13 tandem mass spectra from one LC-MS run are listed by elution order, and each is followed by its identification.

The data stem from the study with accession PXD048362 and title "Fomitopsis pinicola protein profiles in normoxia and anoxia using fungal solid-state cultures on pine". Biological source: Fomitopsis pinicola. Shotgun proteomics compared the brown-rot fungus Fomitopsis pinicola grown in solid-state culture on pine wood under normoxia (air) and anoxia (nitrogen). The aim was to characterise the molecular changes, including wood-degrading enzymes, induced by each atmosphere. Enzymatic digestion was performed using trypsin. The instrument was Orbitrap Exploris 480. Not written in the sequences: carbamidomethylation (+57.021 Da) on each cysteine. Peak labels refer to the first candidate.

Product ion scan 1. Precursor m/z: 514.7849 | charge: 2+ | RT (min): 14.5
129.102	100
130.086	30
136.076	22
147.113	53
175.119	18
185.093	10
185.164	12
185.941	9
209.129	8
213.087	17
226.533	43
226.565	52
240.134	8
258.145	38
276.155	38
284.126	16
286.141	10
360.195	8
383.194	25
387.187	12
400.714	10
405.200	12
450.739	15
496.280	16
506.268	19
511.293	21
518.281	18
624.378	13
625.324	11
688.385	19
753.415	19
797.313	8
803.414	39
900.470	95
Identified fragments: 129.102 [y1-H2O] | 130.086 [y1-NH3] | 147.113 [y1] | 185.093 [internal-PD-CO] | 209.129 [b2-NH3] | 213.087 [internal-PD] | 258.145 [y2-H2O] | 276.155 [y2] | 284.126 [internal-PDA] | 286.141 [internal-DAV] | 383.194 [internal-PDAV] | 387.187 [y3-H2O] | 405.200 [y3] | 450.739 [y8++] | 496.280 [internal-PDAVL] | 506.268 [precursor-NH3++] | 511.293 [b5] | 518.281 [y4] | 624.378 [b6] | 625.324 [internal-PDAVLE] | 688.385 [y6] | 753.415 [b7] | 803.414 [y7] | 900.470 [y8]
First choice: KPDAVLEEK
Confidence: 99%
Molecular formula: C45H77N11O16
Calculated monoisotopic mass: 1027.5550 Da
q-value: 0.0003
Protein match: Ketoreductase domain-containing protein (FOMPIDRAFT_67625, S8G615)
Residues: 748-756

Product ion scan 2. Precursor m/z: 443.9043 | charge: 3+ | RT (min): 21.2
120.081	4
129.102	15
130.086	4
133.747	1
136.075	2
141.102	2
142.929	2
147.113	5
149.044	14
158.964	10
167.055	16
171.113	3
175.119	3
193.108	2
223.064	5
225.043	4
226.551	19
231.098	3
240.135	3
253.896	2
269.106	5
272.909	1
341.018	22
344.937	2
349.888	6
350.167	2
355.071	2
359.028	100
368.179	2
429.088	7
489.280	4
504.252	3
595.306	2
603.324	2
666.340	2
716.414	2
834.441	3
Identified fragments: 120.081 [Imm-F] | 129.102 [y1-H2O] | 130.086 [y1-NH3] | 147.113 [y1] | 269.106 [b2] | 350.167 [b3-H2O] | 368.179 [b3] | 595.306 [y5] | 666.340 [y6] | 834.441 [y8]
First choice: HMVKPAAFDSVK
Confidence: 90%
Molecular formula: C60H96N16O16S
Calculated monoisotopic mass: 1328.6911 Da
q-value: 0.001
Protein match: Mannose-6-phosphate isomerase (FOMPIDRAFT_1027596, S8EI95)
Residues: 325-336

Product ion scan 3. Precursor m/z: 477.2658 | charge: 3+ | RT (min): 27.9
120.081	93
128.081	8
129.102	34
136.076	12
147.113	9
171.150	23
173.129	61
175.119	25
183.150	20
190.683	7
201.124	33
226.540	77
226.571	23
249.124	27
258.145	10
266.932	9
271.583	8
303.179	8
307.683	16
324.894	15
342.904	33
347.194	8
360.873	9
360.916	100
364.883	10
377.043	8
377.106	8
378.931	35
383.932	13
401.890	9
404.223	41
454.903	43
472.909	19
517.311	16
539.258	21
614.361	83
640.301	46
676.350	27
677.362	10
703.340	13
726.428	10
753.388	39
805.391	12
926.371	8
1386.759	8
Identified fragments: 171.150 [a2] | 175.119 [y1] | 303.179 [y3] | 307.683 [y6++] | 404.223 [y4] | 517.311 [y5] | 614.361 [y6] | 703.340 [b6]
First choice: VVKECSLPITGAR
Confidence: 99%
Molecular formula: C61H108N18O19S
Calculated monoisotopic mass: 1428.7759 Da
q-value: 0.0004
Protein match: Succinyl-CoA:3-ketoacid-coenzyme A transferase (FOMPIDRAFT_158854, S8EPL1)
Residues: 463-475

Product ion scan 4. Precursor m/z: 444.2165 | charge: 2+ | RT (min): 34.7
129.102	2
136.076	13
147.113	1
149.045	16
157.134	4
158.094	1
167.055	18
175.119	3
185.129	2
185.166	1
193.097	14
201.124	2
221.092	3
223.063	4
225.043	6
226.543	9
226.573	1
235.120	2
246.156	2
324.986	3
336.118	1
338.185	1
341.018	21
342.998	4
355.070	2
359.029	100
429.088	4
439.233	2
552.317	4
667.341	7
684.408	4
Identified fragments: 136.076 [Imm-Y] | 158.094 [y1-NH3] | 175.119 [y1] | 193.097 [a2] | 221.092 [b2] | 336.118 [b3] | 338.185 [y2] | 439.233 [y3] | 552.317 [y4] | 667.341 [y5]
First choice: GYDLTYR
Confidence: 99%
Molecular formula: C40H58N10O13
Calculated monoisotopic mass: 886.4185 Da
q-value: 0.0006
Protein match: Dolichyl-diphosphooligosaccharide--protein glycosyltransferase subunit WBP1 (FOMPIDRAFT_68212, S8ETT8)
Residues: 51-57

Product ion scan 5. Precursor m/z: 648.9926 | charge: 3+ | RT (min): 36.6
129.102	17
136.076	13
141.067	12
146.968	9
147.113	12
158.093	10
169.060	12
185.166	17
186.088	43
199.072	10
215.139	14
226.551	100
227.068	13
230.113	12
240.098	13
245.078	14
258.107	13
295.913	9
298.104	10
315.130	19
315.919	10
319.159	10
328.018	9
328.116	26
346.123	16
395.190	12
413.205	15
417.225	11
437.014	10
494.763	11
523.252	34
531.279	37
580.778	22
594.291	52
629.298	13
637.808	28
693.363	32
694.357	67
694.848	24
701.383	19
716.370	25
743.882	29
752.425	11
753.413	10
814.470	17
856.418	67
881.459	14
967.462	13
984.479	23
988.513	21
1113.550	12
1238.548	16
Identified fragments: 158.093 [y1-NH3] | 227.068 [b2-H2O] | 245.078 [b2] | 328.116 [b3-H2O] | 346.123 [b3] | 417.225 [y3] | 494.763 [y9++] | 580.778 [y11++] | 629.298 [y12-NH3++] | 637.808 [y12++] | 694.357 [y13++] | 716.370 [y6] | 743.882 [y14++] | 988.513 [y9]
First choice: EDTIVLNGDGSKDAIQNR
Confidence: 99%
Molecular formula: C79H133N25O32
Calculated monoisotopic mass: 1943.9548 Da
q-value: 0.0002
Protein match: Chaperonin GroL (FOMPIDRAFT_1025637, S8DXD9)
Residues: 354-371

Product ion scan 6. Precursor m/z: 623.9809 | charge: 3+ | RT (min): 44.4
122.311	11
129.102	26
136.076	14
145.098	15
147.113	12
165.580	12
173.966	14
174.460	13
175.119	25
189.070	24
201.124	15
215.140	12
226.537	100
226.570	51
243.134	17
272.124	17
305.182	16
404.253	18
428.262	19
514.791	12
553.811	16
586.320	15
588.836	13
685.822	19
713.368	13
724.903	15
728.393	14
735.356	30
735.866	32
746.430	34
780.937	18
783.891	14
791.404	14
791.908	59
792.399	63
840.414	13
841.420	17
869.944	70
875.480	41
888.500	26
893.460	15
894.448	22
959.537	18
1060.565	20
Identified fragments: 175.119 [y1] | 189.070 [b2] | 428.262 [y4] | 685.822 [y11++] | 735.356 [y12++] | 791.908 [y13++] | 841.420 [y14++] | 869.944 [y15++]
First choice: MGVLVDRFEEHEGPVR
Confidence: 90%
Molecular formula: C81H128N24O25S
Calculated monoisotopic mass: 1868.9203 Da
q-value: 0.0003

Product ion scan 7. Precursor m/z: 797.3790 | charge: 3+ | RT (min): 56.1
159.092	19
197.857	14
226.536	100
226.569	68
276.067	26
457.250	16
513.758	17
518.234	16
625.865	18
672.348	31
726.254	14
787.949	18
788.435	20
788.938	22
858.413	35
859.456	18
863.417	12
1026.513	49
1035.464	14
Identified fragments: 159.092 [Imm-W] | 276.067 [b2] | 457.250 [y4] | 513.758 [y9++] | 518.234 [b9++] | 672.348 [y6] | 726.254 [b6] | 858.413 [y7] | 1026.513 [y9] | 1035.464 [b9]
First choice: CDPSEHPVLVTEPAWNTPANR
Confidence: 90%
Molecular formula: C103H156N30O34S
Calculated monoisotopic mass: 2389.1121 Da
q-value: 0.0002
Protein match: Actin protein Arp4p (FOMPIDRAFT_128928, S8FNM8)
Residues: 131-151

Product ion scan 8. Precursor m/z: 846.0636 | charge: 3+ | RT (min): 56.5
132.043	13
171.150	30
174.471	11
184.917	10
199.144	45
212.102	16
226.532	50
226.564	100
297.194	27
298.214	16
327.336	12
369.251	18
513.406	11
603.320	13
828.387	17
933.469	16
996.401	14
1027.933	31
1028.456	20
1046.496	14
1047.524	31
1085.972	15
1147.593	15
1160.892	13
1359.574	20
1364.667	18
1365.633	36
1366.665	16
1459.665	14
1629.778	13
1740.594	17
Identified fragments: 171.150 [a2] | 199.144 [b2] | 298.214 [b3] | 369.251 [b4] | 603.320 [y6] | 933.469 [y9] | 1027.933 [y18++] | 1359.574 [y12]
First choice: VVVALGDYM[+15.9949]NVECHACVGGTNVR
Confidence: 90%
Molecular formula: C105H170N32O35S3
Calculated monoisotopic mass: 2535.1668 Da
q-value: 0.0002

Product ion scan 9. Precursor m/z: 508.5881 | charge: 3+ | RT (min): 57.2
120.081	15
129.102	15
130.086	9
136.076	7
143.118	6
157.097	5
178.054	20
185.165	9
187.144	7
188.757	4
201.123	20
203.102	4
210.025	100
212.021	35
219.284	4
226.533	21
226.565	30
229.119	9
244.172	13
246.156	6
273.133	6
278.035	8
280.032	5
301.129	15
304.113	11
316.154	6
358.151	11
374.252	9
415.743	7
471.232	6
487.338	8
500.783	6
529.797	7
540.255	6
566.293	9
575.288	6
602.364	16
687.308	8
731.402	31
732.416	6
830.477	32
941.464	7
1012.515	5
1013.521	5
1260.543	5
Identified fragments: 120.081 [Imm-F] | 136.076 [Imm-Y] | 203.102 [b2] | 471.232 [y7++] | 566.293 [y4] | 575.288 [y9++] | 941.464 [y7] | 1012.515 [y8] | 1013.521 [y8 iso1]
First choice: TTATHADIFDIYR
Confidence: 90%
Molecular formula: C68H102N18O22
Calculated monoisotopic mass: 1522.7416 Da
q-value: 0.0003
Protein match: tRNA (guanine(26)-N(2))-dimethyltransferase (FOMPIDRAFT_133734, S8FYP2)
Residues: 497-509

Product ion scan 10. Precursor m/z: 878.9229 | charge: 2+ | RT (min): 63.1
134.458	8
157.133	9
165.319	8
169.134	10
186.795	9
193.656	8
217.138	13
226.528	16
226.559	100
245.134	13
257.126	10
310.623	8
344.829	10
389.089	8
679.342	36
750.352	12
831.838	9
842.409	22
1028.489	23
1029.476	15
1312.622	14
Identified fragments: 217.138 [a2] | 245.134 [b2] | 257.126 [internal-AGQ] | 679.342 [y6] | 842.409 [y7] | 1028.489 [y8] | 1312.622 [y11]
First choice: IMEAGQVWYPNSAYK
Confidence: 90%
Molecular formula: C81H117N19O23S
Calculated monoisotopic mass: 1755.8290 Da
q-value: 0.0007

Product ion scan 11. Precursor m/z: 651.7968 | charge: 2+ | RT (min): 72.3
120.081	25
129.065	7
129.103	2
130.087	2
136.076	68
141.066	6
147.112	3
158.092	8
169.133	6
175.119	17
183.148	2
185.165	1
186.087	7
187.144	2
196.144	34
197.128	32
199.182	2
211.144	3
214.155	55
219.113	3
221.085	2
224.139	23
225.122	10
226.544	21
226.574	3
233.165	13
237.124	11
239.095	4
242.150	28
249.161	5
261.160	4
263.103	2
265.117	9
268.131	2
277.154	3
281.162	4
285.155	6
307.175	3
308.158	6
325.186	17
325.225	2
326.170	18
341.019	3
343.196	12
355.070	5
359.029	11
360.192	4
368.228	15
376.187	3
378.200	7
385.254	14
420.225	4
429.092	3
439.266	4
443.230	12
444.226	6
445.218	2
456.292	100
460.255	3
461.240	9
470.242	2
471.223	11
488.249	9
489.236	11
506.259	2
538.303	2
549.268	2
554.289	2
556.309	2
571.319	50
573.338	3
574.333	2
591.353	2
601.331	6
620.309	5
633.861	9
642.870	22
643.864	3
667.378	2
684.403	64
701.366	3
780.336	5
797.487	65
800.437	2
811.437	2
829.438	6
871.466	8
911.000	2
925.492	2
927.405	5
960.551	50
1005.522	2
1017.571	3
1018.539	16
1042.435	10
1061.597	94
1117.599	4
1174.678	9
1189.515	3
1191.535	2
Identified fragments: 120.081 [Imm-F] | 129.103 [y1-H2O] | 130.087 [y1-NH3] | 147.112 [y1] | 233.165 [a2] | 261.160 [b2] | 376.187 [b3] | 420.225 [y3] | 549.268 [y4] | 620.309 [y5] | 780.336 [y6] | 927.405 [y7] | 1042.435 [y8] | 1189.515 [y9]
First choice: LFDFCAECLK
Confidence: 90%
Molecular formula: C58H87N13O17S2
Calculated monoisotopic mass: 1301.5784 Da
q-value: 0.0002
Protein match: Phosphotransferase (FOMPIDRAFT_1023050, S8EAM8)
Residues: 142-151
Probable co-eluting peptide: QLTYLIDAPLR [z=2] - 175.119 [y1] | 242.150 [b2] | 343.196 [b3] | 385.254 [y3] | 456.292 [y4] | 506.259 [b4] | 571.319 [y5] | 684.403 [y6] | 797.487 [y7] | 960.551 [y8] | 1061.597 [y9] | 1174.678 [y10]

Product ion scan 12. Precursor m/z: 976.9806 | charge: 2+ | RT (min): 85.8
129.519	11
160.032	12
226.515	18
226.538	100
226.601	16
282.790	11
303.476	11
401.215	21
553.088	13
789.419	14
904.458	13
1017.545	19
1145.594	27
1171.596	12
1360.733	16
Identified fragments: 401.215 [y3] | 789.419 [y6] | 904.458 [y7] | 1017.545 [y8] | 1145.594 [y9]
First choice: SFQCATIQLDFQLPER
Confidence: 90%
Molecular formula: C86H133N23O27S
Calculated monoisotopic mass: 1951.9462 Da
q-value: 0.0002

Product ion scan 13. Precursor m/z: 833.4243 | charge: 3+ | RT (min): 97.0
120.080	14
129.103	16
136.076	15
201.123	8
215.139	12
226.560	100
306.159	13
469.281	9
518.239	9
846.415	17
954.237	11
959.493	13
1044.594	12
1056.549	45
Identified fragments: 120.080 [Imm-F] | 201.123 [internal-SL] | 215.139 [b2] | 306.159 [y2] | 518.239 [y4] | 846.415 [y8] | 959.493 [y9] | 1056.549 [y10]
First choice: TLEAFVSAPDGPGSLPLSGALPDMR
Confidence: 90%
Molecular formula: C110H176N28O36S
Calculated monoisotopic mass: 2497.2523 Da
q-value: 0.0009
Protein match: NEDD8-activating enzyme E1 regulatory subunit (FOMPIDRAFT_62763, S8EB36)
Residues: 329-353